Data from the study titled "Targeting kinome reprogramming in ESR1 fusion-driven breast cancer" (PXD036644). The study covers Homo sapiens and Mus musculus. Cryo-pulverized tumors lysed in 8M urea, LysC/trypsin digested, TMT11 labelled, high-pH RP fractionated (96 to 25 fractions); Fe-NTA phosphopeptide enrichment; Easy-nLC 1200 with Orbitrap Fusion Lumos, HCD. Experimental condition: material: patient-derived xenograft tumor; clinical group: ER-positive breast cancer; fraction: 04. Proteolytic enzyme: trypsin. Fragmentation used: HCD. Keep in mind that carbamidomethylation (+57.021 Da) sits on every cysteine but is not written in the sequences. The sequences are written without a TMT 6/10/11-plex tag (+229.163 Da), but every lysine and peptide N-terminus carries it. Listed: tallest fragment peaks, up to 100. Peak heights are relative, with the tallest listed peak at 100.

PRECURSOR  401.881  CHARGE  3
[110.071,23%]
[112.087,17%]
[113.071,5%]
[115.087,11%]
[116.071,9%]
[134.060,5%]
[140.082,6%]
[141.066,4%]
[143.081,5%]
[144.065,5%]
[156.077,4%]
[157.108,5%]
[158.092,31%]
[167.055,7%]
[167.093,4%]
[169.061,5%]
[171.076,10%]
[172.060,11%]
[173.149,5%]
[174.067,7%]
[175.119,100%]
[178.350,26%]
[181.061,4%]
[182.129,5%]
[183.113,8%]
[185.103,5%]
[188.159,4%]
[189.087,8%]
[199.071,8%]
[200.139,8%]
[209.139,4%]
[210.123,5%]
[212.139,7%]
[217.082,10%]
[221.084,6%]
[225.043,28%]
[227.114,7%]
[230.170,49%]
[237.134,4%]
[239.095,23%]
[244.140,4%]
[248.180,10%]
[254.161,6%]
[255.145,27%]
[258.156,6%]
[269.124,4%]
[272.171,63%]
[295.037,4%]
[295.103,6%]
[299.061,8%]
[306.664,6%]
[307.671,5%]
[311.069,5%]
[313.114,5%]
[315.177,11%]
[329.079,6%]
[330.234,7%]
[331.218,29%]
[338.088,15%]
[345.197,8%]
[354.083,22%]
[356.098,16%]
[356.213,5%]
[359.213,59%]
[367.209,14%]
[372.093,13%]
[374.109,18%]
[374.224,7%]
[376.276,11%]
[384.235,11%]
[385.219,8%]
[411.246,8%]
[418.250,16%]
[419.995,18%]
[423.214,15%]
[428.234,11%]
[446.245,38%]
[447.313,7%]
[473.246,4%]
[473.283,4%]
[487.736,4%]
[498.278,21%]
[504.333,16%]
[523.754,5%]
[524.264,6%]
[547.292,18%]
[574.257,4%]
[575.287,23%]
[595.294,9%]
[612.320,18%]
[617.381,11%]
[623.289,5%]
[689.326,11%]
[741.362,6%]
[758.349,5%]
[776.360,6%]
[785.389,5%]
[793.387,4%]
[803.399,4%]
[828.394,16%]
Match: ESENSRPR 0.99
Modifications: only the fixed ones
Chemical formula: C45[13C]4H83N16[15N]O18
Calculated mass: 1202.6207 Da
Cleavages seen: 7 of 7
Observed mass: 1202.621 Da
Order not fixed by the main ion series: none
Explained peaks:
imm(R-NH3) 112.087
y1-H2O 157.108
y1-NH3 158.092
y1 175.119
SE-CO internal 189.087
SE-H2O internal 199.071
SE internal 217.082
cleaved tag 230.170
SR internal 244.140
y2-H2O 254.161
y2-NH3 255.145
y4++ 258.156
y2 272.171
y5-NH3++ 306.664
y5++ 315.177
a1 331.218
b1 359.213
y3-NH3 411.246
a2 418.250
y7++ 423.214
b2-H2O 428.234
b2 446.245
y4-NH3 498.278
a3 547.292
b3 575.287
y5-NH3 612.320
b4 689.326
y6-NH3 741.362
b5-H2O 758.349
b5 776.360
y7-NH3 828.394